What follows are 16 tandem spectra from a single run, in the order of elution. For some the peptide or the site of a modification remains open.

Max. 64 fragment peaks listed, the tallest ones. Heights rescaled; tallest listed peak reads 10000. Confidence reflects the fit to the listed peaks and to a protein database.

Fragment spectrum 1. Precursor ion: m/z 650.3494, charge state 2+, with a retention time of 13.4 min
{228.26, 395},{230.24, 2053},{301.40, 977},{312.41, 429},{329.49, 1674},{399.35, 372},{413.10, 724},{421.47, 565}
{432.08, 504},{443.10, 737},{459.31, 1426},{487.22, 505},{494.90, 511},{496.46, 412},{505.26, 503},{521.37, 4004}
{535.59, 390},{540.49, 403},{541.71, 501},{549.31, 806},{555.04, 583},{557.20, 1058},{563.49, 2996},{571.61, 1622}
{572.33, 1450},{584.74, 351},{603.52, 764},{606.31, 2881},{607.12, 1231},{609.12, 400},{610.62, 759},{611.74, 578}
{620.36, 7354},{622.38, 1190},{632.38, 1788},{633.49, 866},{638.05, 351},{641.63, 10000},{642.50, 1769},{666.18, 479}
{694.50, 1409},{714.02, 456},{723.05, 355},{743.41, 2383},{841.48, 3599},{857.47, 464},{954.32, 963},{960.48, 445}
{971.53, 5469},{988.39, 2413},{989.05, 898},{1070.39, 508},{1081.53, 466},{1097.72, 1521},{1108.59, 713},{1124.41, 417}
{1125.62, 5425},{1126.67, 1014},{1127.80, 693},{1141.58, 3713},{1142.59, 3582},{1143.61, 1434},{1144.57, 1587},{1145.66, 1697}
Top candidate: (tmt)-VNNHFFHR
Conf.: 0.99
Peak annotations:
301.40 → a1
459.31 → y3
563.49 → b7 2+
606.31 → y4
607.12 → y4 M+1
641.63 → precursor-H2O 2+
694.50 → b4
743.41 → y5
841.48 → b5
857.47 → y6
971.53 → y7
1108.59 → b7-NH3
1125.62 → b7
1126.67 → b7 M+1

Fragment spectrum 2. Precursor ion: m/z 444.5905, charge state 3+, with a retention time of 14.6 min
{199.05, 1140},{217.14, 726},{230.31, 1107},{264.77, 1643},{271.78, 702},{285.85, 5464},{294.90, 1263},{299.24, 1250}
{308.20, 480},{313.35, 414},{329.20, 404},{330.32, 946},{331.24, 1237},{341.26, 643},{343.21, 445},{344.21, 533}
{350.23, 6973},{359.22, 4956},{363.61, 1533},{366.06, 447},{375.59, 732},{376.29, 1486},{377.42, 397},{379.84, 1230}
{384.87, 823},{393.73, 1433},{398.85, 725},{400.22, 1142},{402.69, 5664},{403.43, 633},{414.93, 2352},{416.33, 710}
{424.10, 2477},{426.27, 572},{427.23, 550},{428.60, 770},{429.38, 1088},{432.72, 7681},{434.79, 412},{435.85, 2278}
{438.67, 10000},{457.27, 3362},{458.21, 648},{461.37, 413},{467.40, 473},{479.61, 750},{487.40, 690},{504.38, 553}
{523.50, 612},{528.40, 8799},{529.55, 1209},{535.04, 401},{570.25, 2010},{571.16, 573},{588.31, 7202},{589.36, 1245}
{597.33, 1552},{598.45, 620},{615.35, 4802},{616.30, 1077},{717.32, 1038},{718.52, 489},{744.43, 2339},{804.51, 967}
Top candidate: (tmt)-NLASEDPK(tmt)
Conf.: 0.95
Peak annotations:
264.77 → b3 2+
294.90 → y3 2+
299.24 → b4-H2O 2+
308.20 → b4 2+
344.21 → b1
359.22 → y4 2+
376.29 → y1
377.42 → y1 M+1
393.73 → y5-H2O 2+
402.69 → y5 2+
429.38 → a2 or y6-H2O 2+
457.27 → b2
458.21 → b2 M+1
528.40 → b3
529.55 → b3 M+1
588.31 → y3
589.36 → y3 M+1
597.33 → b4-H2O
598.45 → b4-H2O M+1
615.35 → b4
616.30 → b4 M+1
717.32 → y4
718.52 → y4 M+1
744.43 → b5
804.51 → y5

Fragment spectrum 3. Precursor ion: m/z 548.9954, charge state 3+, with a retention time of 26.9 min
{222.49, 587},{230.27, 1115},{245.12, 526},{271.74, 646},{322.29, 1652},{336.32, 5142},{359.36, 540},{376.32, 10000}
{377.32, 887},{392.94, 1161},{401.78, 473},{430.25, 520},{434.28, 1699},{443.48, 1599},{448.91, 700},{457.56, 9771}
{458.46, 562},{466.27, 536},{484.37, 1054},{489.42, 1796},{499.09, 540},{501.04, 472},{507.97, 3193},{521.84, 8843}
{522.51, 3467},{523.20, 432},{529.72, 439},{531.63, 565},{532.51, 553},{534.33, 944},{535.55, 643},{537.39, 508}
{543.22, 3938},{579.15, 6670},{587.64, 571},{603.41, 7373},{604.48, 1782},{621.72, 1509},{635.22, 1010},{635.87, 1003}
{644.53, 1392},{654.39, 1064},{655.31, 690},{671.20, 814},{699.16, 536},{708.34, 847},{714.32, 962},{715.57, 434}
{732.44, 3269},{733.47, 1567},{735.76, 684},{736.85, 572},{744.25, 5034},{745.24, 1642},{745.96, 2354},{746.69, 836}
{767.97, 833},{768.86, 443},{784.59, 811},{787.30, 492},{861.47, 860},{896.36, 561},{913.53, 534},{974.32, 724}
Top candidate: (tmt)-RGVEIEEGGIK(tmt)
Conf.: 0.99
Peak annotations:
271.74 → b3 2+
336.32 → b4 2+
359.36 → y1-NH3
376.32 → y1
377.32 → y1 M+1
392.94 → b5 2+
457.56 → b6 2+
489.42 → y2
521.84 → b7 2+
543.22 → precursor-H2O 3+
579.15 → b9 2+
603.41 → y4
604.48 → y4 M+1
635.22 → b10 2+
654.39 → b4-NH3
732.44 → y5
733.47 → y5 M+1
784.59 → b5
861.47 → y6
913.53 → b6

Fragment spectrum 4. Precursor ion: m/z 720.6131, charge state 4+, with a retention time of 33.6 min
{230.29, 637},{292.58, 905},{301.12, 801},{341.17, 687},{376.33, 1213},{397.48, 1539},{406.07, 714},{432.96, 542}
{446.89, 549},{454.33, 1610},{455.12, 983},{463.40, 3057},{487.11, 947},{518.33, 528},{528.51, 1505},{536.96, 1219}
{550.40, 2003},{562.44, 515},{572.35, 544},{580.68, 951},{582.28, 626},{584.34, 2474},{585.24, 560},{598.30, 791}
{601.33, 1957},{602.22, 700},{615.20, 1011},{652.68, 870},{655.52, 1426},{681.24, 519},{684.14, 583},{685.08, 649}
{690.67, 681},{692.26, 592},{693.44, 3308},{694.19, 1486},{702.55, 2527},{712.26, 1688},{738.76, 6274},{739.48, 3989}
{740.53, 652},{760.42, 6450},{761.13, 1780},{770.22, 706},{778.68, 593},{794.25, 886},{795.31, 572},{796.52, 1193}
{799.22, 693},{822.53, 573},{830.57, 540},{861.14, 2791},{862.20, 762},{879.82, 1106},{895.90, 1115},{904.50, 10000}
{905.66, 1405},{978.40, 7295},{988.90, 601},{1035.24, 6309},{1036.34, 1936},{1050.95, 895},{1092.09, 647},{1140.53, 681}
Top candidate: none found

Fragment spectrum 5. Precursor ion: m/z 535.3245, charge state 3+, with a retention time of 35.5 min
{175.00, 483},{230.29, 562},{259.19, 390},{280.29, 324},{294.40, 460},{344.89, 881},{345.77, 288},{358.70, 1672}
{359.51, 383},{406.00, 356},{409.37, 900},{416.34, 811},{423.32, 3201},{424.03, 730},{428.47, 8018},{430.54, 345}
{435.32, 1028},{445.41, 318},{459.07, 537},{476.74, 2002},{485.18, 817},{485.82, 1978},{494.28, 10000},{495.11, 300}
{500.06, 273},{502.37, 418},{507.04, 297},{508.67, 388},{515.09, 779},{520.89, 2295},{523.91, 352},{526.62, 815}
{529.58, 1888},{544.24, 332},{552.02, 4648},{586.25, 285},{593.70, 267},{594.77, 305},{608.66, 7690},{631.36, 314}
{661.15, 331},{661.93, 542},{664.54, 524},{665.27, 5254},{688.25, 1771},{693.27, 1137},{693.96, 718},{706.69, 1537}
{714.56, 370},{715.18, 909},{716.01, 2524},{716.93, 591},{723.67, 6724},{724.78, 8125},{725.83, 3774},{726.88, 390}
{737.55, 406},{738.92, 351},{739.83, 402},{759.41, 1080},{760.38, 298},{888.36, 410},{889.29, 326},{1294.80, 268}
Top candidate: (tmt)-K(tmt)EEAWLLTR
Conf.: 0.99
Peak annotations:
175.00 → y1
344.89 → y5 2+
358.70 → b2 2+
423.32 → b3 2+
485.18 → y4-NH3
502.37 → y4
529.58 → precursor-H2O 3+
552.02 → b5 2+
608.66 → b6 2+
665.27 → b7 2+
688.25 → y5
706.69 → b8-H2O 2+ or b8-NH3 2+
715.18 → b8 2+
759.41 → y6
760.38 → y6 M+1
888.36 → y7

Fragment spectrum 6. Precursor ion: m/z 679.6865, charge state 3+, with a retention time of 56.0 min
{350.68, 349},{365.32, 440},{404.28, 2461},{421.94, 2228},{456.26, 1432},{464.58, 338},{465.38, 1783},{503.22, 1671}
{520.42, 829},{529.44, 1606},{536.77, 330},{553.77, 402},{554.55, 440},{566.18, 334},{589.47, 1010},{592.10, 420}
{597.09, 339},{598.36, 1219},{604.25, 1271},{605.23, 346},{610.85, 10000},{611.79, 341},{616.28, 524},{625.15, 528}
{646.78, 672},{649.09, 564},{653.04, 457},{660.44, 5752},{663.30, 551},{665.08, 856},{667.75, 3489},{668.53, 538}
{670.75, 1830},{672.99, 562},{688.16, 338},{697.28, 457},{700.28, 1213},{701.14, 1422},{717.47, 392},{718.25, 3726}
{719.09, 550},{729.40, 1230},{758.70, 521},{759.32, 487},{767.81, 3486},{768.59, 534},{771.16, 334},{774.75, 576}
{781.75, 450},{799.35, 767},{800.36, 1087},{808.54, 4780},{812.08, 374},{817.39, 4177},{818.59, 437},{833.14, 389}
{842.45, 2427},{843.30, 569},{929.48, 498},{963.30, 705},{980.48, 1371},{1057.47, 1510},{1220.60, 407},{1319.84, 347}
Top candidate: (tmt)-EQELLSQYVNTVNDR
Conf.: 0.99
Peak annotations:
404.28 → y3
421.94 → b5 2+
465.38 → b6 2+
503.22 → y4
520.42 → b7-H2O 2+
529.44 → b7 2+
589.47 → y10-H2O 2+
598.36 → y10 2+ or b3-H2O
604.25 → y5
605.23 → y5 M+1
610.85 → b8 2+
616.28 → b3
660.44 → b9 2+
700.28 → y6-H2O
717.47 → b10 2+
718.25 → y6
719.09 → y6 M+1
729.40 → b4
767.81 → b11 2+
799.35 → y7-H2O
800.36 → y7-NH3
808.54 → b12-H2O 2+
817.39 → y7 or b12 2+
842.45 → b5
843.30 → b5 M+1
929.48 → b6
980.48 → y8
1057.47 → b7
1220.60 → b8

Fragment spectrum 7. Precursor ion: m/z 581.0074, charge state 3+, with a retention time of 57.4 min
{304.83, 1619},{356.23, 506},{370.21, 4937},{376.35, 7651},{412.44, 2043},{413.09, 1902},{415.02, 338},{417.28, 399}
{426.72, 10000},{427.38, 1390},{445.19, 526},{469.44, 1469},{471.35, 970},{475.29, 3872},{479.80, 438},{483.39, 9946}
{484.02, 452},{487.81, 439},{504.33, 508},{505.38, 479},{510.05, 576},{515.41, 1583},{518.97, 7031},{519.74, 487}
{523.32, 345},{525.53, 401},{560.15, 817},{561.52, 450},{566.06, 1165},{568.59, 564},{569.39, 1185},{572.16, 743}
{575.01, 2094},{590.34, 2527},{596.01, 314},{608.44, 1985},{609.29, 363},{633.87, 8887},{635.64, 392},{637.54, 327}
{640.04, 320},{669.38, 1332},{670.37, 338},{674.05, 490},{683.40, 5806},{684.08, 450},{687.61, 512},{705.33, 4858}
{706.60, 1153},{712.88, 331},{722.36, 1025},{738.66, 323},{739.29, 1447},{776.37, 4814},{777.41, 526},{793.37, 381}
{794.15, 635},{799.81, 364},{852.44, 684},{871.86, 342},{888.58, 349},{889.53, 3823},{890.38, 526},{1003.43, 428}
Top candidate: (tmt)-LQHMILADDVK(tmt)
Conf.: 0.99
Peak annotations:
304.83 → b3 2+
370.21 → b4 2+
376.35 → y1
426.72 → b5 2+
445.19 → y6 2+
471.35 → b2
475.29 → y2
483.39 → b6 2+
518.97 → b7 2+
575.01 → precursor-H2O 3+
590.34 → y3
608.44 → b3
609.29 → b3 M+1
633.87 → b9 2+
683.40 → b10 2+
705.33 → y4
722.36 → b4-NH3
739.29 → b4
776.37 → y5
777.41 → y5 M+1
852.44 → b5
889.53 → y6
890.38 → y6 M+1

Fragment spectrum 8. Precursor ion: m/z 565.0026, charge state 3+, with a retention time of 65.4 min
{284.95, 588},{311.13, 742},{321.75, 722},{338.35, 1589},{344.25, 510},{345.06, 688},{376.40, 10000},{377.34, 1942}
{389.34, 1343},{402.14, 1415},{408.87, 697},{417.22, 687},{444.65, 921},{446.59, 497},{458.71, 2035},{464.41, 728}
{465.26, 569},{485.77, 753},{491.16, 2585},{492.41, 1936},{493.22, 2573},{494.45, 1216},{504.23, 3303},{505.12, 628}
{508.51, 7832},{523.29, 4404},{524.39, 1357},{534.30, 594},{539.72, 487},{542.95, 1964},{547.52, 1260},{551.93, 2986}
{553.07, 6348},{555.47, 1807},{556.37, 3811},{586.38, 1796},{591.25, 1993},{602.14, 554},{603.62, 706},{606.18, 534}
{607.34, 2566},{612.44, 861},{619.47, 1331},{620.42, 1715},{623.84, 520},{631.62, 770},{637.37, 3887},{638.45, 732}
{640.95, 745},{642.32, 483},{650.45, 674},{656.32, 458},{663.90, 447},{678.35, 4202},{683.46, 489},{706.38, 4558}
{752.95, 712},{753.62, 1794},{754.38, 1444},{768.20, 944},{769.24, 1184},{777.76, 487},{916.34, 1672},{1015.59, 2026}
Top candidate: (tmt)-EFTVPIVSSQK(tmt)
Conf.: 0.99
Peak annotations:
376.40 → y1
377.34 → y1 M+1
389.34 → y5 2+
402.14 → b5 2+
458.71 → b6 2+
504.23 → y2
505.12 → y2 M+1
508.51 → b7 2+
542.95 → b8-H2O 2+
551.93 → b8 2+
591.25 → y3
607.34 → b3
650.45 → b10-H2O 2+
678.35 → y4
706.38 → b4
916.34 → b6
1015.59 → b7

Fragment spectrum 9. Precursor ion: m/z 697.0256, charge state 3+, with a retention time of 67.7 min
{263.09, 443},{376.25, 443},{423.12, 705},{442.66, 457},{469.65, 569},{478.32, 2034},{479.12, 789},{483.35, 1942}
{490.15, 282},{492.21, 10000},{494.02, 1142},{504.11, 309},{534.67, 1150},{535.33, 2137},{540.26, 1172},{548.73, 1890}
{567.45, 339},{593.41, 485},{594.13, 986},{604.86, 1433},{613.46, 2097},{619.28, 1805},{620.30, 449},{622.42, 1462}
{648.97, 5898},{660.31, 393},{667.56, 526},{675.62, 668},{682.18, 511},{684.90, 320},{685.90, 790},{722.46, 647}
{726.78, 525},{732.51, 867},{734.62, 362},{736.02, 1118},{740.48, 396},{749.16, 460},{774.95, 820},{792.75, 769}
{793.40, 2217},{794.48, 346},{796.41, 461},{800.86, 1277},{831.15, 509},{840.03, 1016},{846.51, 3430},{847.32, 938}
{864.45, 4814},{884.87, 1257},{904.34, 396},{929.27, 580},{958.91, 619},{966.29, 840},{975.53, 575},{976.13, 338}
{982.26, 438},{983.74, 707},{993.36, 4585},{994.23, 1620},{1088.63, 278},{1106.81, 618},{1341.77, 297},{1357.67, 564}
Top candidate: (tmt)-MEEINHLEAAESIAFR
Conf.: 0.99
Peak annotations:
376.25 → y3-NH3
490.15 → b2
492.21 → b6 2+
548.73 → b7 2+
593.41 → y5
613.46 → b8 2+ or y11-H2O 2+
619.28 → b3
620.30 → b3 M+1
622.42 → y11 2+
648.97 → b9 2+
722.46 → y6
732.51 → b4
736.02 → y13 2+
793.40 → y7
794.48 → y7 M+1
800.86 → y14 2+
840.03 → b13-H2O 2+
846.51 → b5
847.32 → b5 M+1
864.45 → y8
884.87 → b14 2+
966.29 → b6-NH3
993.36 → y9
994.23 → y9 M+1
1357.67 → y12

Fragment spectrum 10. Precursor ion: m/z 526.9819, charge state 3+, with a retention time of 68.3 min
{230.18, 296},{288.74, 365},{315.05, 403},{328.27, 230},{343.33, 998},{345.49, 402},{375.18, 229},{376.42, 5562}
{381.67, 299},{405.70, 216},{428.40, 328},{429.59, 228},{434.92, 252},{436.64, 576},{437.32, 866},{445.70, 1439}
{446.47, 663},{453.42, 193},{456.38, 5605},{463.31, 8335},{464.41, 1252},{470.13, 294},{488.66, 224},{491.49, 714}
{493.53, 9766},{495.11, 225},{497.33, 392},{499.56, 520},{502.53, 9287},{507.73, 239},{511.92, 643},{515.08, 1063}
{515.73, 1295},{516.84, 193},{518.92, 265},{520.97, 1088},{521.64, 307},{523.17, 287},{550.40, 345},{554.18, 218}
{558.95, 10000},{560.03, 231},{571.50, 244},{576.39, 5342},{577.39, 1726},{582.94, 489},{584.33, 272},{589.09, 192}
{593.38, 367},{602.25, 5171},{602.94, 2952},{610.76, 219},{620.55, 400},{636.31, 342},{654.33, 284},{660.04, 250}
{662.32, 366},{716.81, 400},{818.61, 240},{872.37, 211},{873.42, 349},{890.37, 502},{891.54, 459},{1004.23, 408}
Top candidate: (tmt)-SQIMNSLLSK(tmt)
Conf.: 0.98
Peak annotations:
376.42 → y1
445.70 → b6 2+ or y6 2+
463.31 → y2
464.41 → y2 M+1
493.53 → b7-H2O 2+
502.53 → b7 2+
520.97 → precursor-H2O 3+
558.95 → b8 2+
576.39 → y3
577.39 → y3 M+1
602.25 → b9 2+

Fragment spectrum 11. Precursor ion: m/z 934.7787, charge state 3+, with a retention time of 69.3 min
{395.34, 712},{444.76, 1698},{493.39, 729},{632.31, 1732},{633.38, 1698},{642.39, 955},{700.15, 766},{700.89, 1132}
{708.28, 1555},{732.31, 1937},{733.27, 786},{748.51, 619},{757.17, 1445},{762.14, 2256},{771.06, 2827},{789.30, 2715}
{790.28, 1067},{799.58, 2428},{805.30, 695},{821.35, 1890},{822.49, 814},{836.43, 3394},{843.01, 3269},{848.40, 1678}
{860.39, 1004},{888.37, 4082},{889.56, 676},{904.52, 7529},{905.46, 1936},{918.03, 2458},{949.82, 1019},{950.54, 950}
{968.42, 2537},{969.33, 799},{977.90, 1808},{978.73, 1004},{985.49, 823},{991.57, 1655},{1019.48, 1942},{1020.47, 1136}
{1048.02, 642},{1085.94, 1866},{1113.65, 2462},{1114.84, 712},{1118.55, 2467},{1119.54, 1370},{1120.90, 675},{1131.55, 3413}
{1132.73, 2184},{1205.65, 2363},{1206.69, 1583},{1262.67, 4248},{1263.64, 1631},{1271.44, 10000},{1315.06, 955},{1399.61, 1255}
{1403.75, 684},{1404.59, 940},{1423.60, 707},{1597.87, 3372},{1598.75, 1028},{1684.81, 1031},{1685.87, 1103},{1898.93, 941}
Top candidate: (tmt)-SGSTAVGVMVSPTHMYFINC(cam)GDSR
Conf.: 0.99
Peak annotations:
395.34 → b7 2+
444.76 → b8 2+
700.15 → y11 2+
708.28 → y6
732.31 → b6
733.27 → b6 M+1
762.14 → b14-H2O 2+
771.06 → b14 2+
789.30 → b7
790.28 → b7 M+1
799.58 → y13 2+
821.35 → y7
822.49 → y7 M+1
836.43 → b15 2+
843.01 → y14 2+
888.37 → b8
889.56 → b8 M+1
918.03 → b16 2+
950.54 → y8-H2O
968.42 → y8
969.33 → y8 M+1
991.57 → b17 2+ or a9
1019.48 → b9
1020.47 → b9 M+1
1048.02 → b18 2+
1085.94 → y19 2+
1118.55 → b10
1119.54 → b10 M+1
1120.90 → y20 2+
1131.55 → y9
1132.73 → y9 M+1
1205.65 → b11
1206.69 → b11 M+1
1262.67 → y10
1263.64 → y10 M+1
1271.44 → b22 2+
1315.06 → b23 2+
1399.61 → y11
1403.75 → b13
1597.87 → y13
1598.75 → y13 M+1
1684.81 → y14
1685.87 → y14 M+1

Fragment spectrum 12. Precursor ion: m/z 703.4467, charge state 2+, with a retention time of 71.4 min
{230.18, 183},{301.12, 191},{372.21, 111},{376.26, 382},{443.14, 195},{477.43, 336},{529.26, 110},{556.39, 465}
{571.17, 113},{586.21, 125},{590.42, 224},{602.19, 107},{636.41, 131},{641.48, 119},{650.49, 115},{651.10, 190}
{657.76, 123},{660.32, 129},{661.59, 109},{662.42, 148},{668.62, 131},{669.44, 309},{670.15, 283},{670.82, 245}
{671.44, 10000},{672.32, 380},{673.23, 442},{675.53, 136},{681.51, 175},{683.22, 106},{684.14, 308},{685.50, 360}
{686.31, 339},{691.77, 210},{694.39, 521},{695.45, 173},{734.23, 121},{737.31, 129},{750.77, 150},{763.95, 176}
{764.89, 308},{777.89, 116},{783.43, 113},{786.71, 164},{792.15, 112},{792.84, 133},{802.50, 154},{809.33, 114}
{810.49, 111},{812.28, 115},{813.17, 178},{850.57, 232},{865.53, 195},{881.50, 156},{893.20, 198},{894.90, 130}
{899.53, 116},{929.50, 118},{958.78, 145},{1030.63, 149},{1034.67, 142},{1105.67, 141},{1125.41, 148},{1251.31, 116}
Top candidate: (tmt)-AAALLM(ox)LTK(tmt)
Conf.: 0.90
Peak annotations:
376.26 → y1
477.43 → y2
556.39 → b4
590.42 → y3
669.44 → b5
694.39 → precursor-H2O 2+
850.57 → y5

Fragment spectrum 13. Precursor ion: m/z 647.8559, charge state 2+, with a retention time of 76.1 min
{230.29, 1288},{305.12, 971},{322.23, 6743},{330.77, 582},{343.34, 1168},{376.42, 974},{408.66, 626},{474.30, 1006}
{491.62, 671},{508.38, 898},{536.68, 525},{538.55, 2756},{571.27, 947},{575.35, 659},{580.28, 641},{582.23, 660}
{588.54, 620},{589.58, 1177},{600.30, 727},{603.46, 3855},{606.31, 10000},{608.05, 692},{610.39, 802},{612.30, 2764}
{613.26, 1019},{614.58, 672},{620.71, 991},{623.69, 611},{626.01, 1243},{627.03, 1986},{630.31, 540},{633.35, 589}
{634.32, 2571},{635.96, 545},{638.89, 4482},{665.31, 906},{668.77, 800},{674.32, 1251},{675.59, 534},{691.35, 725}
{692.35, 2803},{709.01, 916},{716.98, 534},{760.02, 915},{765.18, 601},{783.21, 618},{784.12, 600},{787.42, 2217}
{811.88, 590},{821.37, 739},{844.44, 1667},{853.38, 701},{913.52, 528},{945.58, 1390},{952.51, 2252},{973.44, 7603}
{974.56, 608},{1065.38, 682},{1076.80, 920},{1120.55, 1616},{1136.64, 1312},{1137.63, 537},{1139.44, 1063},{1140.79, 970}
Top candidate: (tmt)-LMEALGEFR
Conf.: 0.99
Peak annotations:
305.12 → y2-NH3
322.23 → y2
343.34 → b1
474.30 → b2
508.38 → y4
575.35 → a3
603.46 → b3
638.89 → precursor-H2O 2+
674.32 → b4
692.35 → y6
787.42 → b5
821.37 → y7
844.44 → b6
952.51 → y8
973.44 → b7
974.56 → b7 M+1
1120.55 → b8

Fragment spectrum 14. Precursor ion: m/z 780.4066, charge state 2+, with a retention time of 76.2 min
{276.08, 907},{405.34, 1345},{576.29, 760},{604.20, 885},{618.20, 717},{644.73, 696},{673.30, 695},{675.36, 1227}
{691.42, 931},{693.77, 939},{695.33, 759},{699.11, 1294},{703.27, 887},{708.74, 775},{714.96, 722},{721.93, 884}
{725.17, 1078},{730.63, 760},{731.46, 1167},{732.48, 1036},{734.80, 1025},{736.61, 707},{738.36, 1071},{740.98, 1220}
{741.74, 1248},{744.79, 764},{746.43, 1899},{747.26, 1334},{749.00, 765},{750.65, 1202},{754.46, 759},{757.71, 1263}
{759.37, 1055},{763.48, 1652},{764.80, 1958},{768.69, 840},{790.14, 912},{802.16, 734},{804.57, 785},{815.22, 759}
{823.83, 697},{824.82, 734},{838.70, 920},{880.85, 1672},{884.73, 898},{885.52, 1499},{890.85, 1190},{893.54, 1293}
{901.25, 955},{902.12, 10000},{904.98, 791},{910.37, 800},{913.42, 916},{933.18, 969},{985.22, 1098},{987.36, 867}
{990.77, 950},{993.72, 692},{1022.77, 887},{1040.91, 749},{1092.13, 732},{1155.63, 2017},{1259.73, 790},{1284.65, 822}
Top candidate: (tmt)-AFQVAFFDETR
Conf.: 0.90
Peak annotations:
276.08 → y2
405.34 → y3
576.29 → b3
675.36 → b4
746.43 → b5
885.52 → y7
893.54 → b6
1155.63 → b8
1259.73 → y10
1284.65 → b9

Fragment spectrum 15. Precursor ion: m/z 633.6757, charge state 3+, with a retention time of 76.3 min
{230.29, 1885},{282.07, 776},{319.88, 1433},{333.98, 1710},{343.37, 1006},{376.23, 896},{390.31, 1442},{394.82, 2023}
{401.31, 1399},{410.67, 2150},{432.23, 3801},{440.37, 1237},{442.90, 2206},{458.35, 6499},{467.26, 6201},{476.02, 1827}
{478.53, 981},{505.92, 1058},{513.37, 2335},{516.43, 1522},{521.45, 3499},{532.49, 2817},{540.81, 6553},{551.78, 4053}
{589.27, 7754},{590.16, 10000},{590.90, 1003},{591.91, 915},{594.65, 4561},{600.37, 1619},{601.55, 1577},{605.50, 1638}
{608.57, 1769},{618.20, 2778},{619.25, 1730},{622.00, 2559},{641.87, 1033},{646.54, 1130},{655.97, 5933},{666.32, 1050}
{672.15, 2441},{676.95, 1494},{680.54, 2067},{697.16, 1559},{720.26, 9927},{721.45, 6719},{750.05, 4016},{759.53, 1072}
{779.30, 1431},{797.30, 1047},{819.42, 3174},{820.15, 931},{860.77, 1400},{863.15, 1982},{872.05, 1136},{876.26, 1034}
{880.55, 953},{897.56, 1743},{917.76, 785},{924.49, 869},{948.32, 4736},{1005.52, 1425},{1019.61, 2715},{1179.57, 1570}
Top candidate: (tmt)-HQGNITAEVMMGILR
Conf.: 0.99
Peak annotations:
333.98 → b4 2+
390.31 → b5 2+
401.31 → y3
410.67 → y7 2+
458.35 → y4
467.26 → a2
540.81 → b8 2+
589.27 → y5
590.16 → b9 2+
655.97 → b10 2+
666.32 → b4
720.26 → y6
750.05 → b12 2+
779.30 → b5
819.42 → y7
863.15 → b14 2+
880.55 → b6
948.32 → y8
1019.61 → y9
1179.57 → b9

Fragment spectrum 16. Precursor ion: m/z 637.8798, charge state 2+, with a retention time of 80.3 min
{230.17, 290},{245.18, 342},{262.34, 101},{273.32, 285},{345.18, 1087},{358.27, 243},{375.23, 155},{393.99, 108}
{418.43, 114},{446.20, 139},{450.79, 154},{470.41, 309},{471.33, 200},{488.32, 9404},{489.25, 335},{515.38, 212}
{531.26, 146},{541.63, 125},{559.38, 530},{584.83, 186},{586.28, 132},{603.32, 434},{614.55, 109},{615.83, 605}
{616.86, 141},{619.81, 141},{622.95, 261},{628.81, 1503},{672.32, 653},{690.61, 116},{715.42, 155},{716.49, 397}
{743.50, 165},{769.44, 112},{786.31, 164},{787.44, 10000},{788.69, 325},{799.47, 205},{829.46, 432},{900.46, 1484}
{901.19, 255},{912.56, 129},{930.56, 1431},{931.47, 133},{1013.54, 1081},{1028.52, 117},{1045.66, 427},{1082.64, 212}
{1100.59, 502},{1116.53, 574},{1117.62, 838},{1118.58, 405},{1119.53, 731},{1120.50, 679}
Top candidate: (tmt)-DTLLDLISR
Conf.: 0.99
Peak annotations:
345.18 → b1
358.27 → y3-NH3
375.23 → y3
470.41 → y4-H2O
488.32 → y4
489.25 → y4 M+1
559.38 → b3
603.32 → y5
628.81 → precursor-H2O 2+
672.32 → b4
716.49 → y6
787.44 → b5
829.46 → y7
900.46 → b6
930.56 → y8
931.47 → y8 M+1
1013.54 → b7
1082.64 → b8-H2O
1100.59 → b8

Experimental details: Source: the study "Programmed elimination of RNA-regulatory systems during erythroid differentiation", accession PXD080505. The study covers Homo sapiens and Mus musculus. The study asks how the CTLH (GID) ubiquitin ligase complex, directed by YPEL5, eliminates RNA-regulatory proteins during late erythropoiesis. These runs are the 12 basic reversed-phase fractions of one TMT-multiplexed proteomics experiment on sorted blood reticulocytes, apparently comparing mice deficient in UBE2H or MAEA (CTLH pathway components) with controls. The sample: material: sorted blood reticulocytes; method: TMT multiplexed, SPS-MS3 with FAIMS; fraction: BPRP fraction 11. For digestion, trypsin was used. The technique used to fragment the peptides was CID. Low-resolution MS/MS; allow 0.5 m/z on fragment masses.